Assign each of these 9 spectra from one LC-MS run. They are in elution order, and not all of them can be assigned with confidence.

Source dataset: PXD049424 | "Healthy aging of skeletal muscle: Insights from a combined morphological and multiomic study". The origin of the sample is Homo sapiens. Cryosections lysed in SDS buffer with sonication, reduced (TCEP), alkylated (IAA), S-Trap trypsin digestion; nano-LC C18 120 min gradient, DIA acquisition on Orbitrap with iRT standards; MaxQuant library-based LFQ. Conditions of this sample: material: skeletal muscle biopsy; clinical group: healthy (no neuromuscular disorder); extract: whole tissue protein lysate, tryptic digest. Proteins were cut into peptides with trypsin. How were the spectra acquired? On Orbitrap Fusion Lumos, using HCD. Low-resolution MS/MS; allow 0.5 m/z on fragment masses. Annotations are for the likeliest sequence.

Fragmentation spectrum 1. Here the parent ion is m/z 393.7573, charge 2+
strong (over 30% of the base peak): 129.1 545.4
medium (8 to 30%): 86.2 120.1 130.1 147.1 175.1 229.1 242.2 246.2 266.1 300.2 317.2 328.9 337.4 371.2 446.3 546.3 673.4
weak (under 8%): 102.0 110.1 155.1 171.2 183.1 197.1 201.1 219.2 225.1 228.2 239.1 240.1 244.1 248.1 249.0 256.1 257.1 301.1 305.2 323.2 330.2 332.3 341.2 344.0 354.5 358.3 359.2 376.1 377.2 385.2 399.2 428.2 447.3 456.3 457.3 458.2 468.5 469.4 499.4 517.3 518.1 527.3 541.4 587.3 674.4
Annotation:
129.1 y1-H2O
545.4 y5
300.2 y3-NH3
673.4 y6
147.1 y1
337.4 y6++
546.3 y5 iso1
317.2 y3
229.1 y2-NH3
446.3 y4
246.2 y2
242.2 b2
674.4 y6 iso1
527.3 y5-H2O
428.2 y4-H2O
323.2 b3-H2O
341.2 b3
225.1 b2-NH3
541.4 b5
228.2 y2-H2O
447.3 y4 iso1
Matches:
- LKVEAVK - 90%

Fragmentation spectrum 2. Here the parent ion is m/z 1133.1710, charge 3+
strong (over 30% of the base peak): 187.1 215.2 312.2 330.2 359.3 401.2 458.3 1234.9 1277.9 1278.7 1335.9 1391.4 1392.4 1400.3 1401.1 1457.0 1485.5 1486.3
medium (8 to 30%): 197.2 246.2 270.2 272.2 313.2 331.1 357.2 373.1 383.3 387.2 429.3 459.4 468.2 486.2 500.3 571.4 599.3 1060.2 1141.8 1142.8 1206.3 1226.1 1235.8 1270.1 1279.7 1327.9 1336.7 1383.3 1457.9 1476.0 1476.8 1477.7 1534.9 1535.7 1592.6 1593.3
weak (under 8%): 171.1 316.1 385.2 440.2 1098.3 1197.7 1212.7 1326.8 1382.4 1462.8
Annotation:
1485.5 y28++
330.2 b3
1400.3 y26++
312.2 b3-H2O
1335.9 y25++
187.1 a2
458.3 y4
359.3 y3
401.2 a4
1457.0 y27++
1234.9 y23++
1277.9 y24++
215.2 b2
246.2 y2
1141.8 y21++
486.2 b5
197.2 b2-H2O
468.2 b5-H2O
1534.9 y29++
1060.2 y20++
599.3 b6
1592.6 y30++
571.4 y5
1206.3 y22++
429.3 b4
459.4 y4 iso1
440.2 y4-H2O
171.1 y3-H2O++
Matches:
- LTDVGIEDSGEYM[+15.9949]CEAQNEAGSD[-18.0106]HCSSIVIVK - 15%
- LTDVGIEDSGEYM[+15.9949]CE[-18.0106]AQNEAGSDHCSSIVIVK - 5%
- LTDVGIEDSGEYM[+15.9949]CEAQNE[-18.0106]AGSDHCSSIVIVK - 5%

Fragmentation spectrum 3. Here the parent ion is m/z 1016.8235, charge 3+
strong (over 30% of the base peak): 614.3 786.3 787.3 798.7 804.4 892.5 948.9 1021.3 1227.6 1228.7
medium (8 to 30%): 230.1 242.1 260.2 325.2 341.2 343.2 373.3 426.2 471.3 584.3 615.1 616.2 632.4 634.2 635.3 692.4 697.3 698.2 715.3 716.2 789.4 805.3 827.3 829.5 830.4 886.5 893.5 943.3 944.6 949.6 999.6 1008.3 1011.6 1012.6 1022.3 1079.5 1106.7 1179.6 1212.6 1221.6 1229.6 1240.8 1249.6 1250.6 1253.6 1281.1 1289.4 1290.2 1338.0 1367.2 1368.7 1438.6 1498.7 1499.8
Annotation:
892.5 y17++
1227.6 y11
1021.3 y20++
798.7 y15++
1228.7 y11 iso1
948.9 y29+++
614.3 y11++
829.5 y7
1498.7 y14
1499.8 y14 iso1
692.4 y6
944.6 y8
1281.1 b27++
1008.3 b11
830.4 y7 iso1
1240.8 y25++
471.3 y4-NH3
1368.7 y13-NH3
341.2 b4-H2O
789.4 y15-H2O++
Matches:
- GFPGPP[Oxidation]GPDGLP[Oxidation]GSMGPP[Oxidation]GTPSVDHGFLVTR - 20%
- GFP[Oxidation]GPPGPDGLP[Oxidation]GSMGPP[Oxidation]GTPSVDHGFLVTR - 10%

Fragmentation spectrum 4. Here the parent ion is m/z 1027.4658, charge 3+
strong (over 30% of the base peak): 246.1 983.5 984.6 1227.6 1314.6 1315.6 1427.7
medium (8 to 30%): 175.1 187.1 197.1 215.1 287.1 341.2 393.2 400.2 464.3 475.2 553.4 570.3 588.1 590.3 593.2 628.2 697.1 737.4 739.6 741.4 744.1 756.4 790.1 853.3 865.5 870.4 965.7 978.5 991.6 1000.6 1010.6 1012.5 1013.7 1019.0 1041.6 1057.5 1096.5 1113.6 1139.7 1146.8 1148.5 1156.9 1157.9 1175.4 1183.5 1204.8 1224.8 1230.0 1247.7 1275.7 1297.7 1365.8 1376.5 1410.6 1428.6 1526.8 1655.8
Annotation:
1314.6 b12-H2O
983.5 y8
1315.6 b12-H2O iso1
246.1 y2
187.1 a2
1012.5 y18++
737.4 y13-H2O++
464.3 y4
393.2 y3
215.1 b2
1175.4 y10
1376.5 y12
853.3 b15++ or y7-NH3
570.3 b5-H2O
593.2 y5
1204.8 b10
756.4 y6
1275.7 b11
1057.5 b9
197.1 b2-H2O or y3++
870.4 y7
Matches:
- LTEDEVEKLM[+15.9949]AGQEDSNGC[+31.9898]INYEAFVK - 40%

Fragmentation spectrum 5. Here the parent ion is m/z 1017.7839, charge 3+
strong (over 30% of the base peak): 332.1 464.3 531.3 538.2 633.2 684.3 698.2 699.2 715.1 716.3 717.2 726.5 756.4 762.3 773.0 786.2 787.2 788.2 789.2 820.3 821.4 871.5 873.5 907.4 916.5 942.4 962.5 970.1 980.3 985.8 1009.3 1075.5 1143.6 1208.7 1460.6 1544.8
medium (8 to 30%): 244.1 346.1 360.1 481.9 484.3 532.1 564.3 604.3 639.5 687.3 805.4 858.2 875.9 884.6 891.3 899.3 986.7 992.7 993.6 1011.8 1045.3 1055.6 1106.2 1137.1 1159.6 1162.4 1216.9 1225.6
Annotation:
962.5 b8
1075.5 b9
464.3 y4
1460.6 y13
1143.6 y10
332.1 b5++
756.4 y6
538.2 b9++
762.3 b6
891.3 b7
1045.3 y19++
604.3 b10++
481.9 b8++
1011.8 parent-H2O+++
639.5 b11++
Matches:
- M[+15.9949]KEEEVEALMAGQEDSN[+0.9840]GCINYEAFVK - 70%
- M[+15.9949]KEEEVEALMAGQEDSNGCIN[+0.9840]YEAFVK - 15%
- M[+15.9949]KEEEVEALMAGQEDSNGCINYEAFVK picked at isotope +1 - 5%

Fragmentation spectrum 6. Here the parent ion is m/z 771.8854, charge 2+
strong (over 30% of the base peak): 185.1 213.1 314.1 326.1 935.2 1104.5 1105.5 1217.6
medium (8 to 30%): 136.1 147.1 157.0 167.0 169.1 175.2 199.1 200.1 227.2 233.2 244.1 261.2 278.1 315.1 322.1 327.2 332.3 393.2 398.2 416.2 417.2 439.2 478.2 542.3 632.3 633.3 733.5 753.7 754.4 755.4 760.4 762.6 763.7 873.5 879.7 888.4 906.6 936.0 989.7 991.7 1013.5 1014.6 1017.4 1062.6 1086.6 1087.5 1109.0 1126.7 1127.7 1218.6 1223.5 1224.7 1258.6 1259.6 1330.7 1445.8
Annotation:
1104.5 y8
213.1 b2
326.1 b3
1105.5 y8 iso1
1217.6 y9
185.1 a2
632.3 y4
1218.6 y9 iso1
888.4 y6
1017.4 y7
1330.7 y10
175.2 y1
157.0 y1-H2O
1445.8 y11
760.4 y5
136.1 imm(Y)
439.2 b4
322.1 y2
Matches:
- PDLLSEQQYFFR - 99%
Cleavage: one end was not made by the enzyme

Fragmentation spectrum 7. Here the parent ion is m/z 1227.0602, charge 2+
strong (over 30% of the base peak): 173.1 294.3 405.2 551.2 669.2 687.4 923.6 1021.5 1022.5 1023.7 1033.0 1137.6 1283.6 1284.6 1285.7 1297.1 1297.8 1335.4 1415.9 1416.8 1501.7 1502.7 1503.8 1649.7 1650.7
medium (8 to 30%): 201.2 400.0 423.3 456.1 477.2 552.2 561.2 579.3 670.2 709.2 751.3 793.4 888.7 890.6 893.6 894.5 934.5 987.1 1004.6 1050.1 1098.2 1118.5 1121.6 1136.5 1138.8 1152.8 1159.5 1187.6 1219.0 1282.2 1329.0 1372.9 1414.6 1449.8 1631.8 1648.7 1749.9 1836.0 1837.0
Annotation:
1284.6 y10
1502.7 y12
551.2 y4
1649.7 y13
1650.7 y13 iso1
1137.6 y9
294.3 y2
173.1 a2
1503.8 y12 iso1
1285.7 y10 iso1
405.2 y3-H2O
1836.0 y15
894.5 y7
1138.8 y9 iso1
201.2 b2
1837.0 y15 iso1
793.4 y6
552.2 y4 iso1
1631.8 y13-H2O
1004.6 y8-H2O
423.3 y3
Matches:
- TVEGGSSSVFSMFDQTQ[Deamidated]IQEFK - 55%
- TVEGGSSSVFSMFDQTQIQ[Deamidated]EFK - 35%
- TVEGGSSSVFSMFDQ[Deamidated]TQIQEFK - 5%

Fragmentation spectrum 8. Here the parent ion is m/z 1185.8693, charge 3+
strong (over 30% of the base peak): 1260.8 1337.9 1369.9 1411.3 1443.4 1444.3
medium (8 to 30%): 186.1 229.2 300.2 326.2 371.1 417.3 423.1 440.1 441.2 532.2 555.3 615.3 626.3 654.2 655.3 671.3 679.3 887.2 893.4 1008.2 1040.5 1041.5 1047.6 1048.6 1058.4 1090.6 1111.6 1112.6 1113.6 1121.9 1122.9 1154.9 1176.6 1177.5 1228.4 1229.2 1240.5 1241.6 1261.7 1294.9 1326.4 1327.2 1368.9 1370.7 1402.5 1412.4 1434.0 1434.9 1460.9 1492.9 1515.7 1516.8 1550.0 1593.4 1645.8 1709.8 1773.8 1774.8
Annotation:
1443.4 y23++
1369.9 y22++
1260.8 y20++
1492.9 y24++
417.3 y3
1326.4 y21++
1593.4 y26++
1240.5 y10
1550.0 y25++
1111.6 y9
555.3 b7-NH3
893.4 y7
1241.6 y10 iso1
671.3 b8
186.1 b3
1516.8 y12 iso1
1040.5 y8
371.1 b5
1515.7 y12
1008.2 y16++
1773.8 y14
1774.8 y14 iso1
441.2 b6-NH3
1041.5 y8 iso1
532.2 y4
440.1 b6-H2O
679.3 y5
229.2 a4
Matches:
- AGGANSNVFSMFEQTQIQ[Deamidated]EFKEAFTIM[Oxidation]DQNR - 55%
- AGGANSNVFSMFEQTQ[Deamidated]IQEFKEAFTIM[Oxidation]DQNR - 10%

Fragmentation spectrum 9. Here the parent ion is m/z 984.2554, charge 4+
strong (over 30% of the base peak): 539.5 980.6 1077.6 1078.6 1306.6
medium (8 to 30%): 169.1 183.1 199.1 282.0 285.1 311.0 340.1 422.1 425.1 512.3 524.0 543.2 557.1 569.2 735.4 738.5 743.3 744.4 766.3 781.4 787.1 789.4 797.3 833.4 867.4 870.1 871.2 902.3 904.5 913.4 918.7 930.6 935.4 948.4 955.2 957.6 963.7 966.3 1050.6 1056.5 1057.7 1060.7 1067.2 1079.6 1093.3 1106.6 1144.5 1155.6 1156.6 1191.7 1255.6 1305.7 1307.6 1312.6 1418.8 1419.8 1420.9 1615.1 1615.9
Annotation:
1077.6 y9
1078.6 y9 iso1
539.5 y9++
980.6 y8
1305.7 y11
285.1 b3
169.1 b2-NH3
1155.6 b12 or y21++
1418.8 y12
1419.8 y12 iso1
1056.5 b11
743.3 b8
738.5 y6
867.4 y7
Matches:
- NAVGSISNPSEVVGPITCIDSYGGPVIDLPLEYTEVVK picked at isotope +2 - 75%
- NAVGSISN[+0.9840]PSEVVGPITCIDSYGGPVIDLPLEYTEVVK picked at isotope +1 - 15%